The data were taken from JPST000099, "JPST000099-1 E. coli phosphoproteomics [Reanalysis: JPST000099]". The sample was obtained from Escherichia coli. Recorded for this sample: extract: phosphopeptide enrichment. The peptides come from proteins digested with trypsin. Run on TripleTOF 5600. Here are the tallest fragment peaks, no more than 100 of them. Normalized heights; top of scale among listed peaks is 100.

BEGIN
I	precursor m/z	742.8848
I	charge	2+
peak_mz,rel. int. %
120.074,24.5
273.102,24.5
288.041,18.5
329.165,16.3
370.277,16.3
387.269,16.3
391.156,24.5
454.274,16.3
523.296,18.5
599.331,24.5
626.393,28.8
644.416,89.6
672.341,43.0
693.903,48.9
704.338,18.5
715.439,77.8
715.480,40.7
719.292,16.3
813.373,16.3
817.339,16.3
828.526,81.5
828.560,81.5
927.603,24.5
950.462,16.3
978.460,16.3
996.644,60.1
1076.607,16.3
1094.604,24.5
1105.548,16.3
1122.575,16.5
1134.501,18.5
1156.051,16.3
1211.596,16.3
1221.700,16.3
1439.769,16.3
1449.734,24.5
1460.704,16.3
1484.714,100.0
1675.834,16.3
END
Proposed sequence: FGGES[Phospho]VLAGSIIVR 90%
Calculated mass: 1483.7436 Da; Precursor mass error: +7.7 ppm; From protein: Large ribosomal subunit protein bL27 (rpmA, P0A7M0); Species: Escherichia coli
What each peak is:
387.269  y3
391.156  b4
626.393  y6-H2O
644.416  y6
672.341  b7-H3PO4
693.903  prec-H3PO4^2+
715.439  y7
828.526  y8
927.603  y9
1076.607  y10-H2O
1094.604  y10